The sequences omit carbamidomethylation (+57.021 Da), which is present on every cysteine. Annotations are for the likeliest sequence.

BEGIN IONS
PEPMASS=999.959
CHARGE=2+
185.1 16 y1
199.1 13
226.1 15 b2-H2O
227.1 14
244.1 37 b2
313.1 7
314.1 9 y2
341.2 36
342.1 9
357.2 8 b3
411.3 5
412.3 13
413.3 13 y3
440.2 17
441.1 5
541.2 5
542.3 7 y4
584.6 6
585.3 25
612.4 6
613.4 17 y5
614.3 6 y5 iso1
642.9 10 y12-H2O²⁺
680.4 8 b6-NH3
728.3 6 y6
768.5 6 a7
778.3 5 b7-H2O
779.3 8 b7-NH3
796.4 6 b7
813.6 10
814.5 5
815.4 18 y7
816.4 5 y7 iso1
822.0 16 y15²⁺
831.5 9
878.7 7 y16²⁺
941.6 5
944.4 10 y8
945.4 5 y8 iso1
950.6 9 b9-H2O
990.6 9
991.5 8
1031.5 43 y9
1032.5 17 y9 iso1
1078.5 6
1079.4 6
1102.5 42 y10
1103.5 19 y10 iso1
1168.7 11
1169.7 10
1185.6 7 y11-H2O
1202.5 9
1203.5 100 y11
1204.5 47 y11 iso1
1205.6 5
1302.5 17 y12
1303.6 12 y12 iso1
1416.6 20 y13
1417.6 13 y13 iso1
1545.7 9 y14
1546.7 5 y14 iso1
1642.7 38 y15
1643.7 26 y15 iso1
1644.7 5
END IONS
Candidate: ENLPENVTASESDAEVER[Label:13C(6)15N(4)] (99%)
Monoisotopic mass: 1997.9053 Da
Share of listed intensity explained: 72%
Cleavages seen: 16 of 17
Protein: NACHT, LRR and PYD domains-containing protein 2 (NLRP2, Q9NX02)
Protein's organism: Homo sapiens
Observed mass: 1997.903 Da
Order not shown by the fragments: E1-N2

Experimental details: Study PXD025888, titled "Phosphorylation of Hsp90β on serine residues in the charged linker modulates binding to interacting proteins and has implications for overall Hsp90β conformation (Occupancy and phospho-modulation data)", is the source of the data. Sample from Homo sapiens. Run on Orbitrap Fusion. Expect fragment mass errors of up to 0.5 m/z.